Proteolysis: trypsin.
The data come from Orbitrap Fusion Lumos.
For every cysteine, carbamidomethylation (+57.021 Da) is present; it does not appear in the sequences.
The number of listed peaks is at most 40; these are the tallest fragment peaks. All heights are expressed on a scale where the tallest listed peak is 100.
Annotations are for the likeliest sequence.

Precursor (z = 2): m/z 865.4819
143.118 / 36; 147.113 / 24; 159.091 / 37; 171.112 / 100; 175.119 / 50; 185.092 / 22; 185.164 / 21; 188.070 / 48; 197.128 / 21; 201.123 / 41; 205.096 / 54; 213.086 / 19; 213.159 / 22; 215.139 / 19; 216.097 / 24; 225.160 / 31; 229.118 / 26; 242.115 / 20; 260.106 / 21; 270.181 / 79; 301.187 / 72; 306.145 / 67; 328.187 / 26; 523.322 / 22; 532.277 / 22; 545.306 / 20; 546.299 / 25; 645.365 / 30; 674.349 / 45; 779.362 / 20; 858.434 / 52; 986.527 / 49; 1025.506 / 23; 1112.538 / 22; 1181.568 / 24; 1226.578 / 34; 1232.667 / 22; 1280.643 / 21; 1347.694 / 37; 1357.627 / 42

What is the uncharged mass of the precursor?
In daltons, 1728.949, from (m/z − 1.00728) × 2.

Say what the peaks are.
205.096 → y1
306.145 → y2
674.349 → y6
858.434 → y8
986.527 → y9
1232.667 → y11
1347.694 → y12
171.112 → b2
270.181 → b3
645.365 → b6
143.118 → a2
185.092 → internal PS
185.164 → internal VL-CO
201.123 → internal LD-CO
213.159 → internal VL
229.118 → internal LD
328.187 → internal VLD
159.091 → imm. W

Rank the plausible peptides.
VAVLDFVKPSPIGTTW (0.99)

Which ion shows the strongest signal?
m/z 171.112 is b2: the first 2 residues (VA), charge 1+.

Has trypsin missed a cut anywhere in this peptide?
No missed cleavages.